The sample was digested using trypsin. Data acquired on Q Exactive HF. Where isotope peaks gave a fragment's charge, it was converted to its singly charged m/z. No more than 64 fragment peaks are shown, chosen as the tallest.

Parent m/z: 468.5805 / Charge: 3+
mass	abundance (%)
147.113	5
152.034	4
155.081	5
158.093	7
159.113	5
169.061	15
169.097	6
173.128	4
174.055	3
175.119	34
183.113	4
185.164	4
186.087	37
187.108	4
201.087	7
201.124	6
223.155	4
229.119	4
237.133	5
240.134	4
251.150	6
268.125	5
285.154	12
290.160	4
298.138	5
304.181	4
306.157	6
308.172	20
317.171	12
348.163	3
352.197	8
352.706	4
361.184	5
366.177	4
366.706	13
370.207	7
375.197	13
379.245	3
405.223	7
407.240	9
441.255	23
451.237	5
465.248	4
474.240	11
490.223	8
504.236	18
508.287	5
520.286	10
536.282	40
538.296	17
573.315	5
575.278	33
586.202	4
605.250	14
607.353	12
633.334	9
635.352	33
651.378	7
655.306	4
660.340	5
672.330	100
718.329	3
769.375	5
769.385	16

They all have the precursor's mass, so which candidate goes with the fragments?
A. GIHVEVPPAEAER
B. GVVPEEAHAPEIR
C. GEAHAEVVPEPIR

GIHVEVPPAEAER, candidate A.

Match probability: 0.99
Marked peaks: 672.330 (y6); 536.282 (b5); 175.119 (y1); 635.352 (b6); 575.278 (y5); 308.172 (b3); 504.236 (y4); 769.385 (y7); 375.197 (y3); 366.706 (b7^2+); 607.353 (a6); 407.240 (b4); 201.087 (internal AE); 158.093 (y1-17); 169.097 (internal PA); 201.124 (internal VE-28); 251.150 (internal IH); 508.287 (a5); 237.133 (internal HV); 298.138 (internal PAE); 290.160 (b3-18); 223.155 (internal IH-28); 655.306 (y6-17); 465.248 (internal HVEV); 229.119 (internal VE); 366.177 (internal HVE); 379.245 (a4)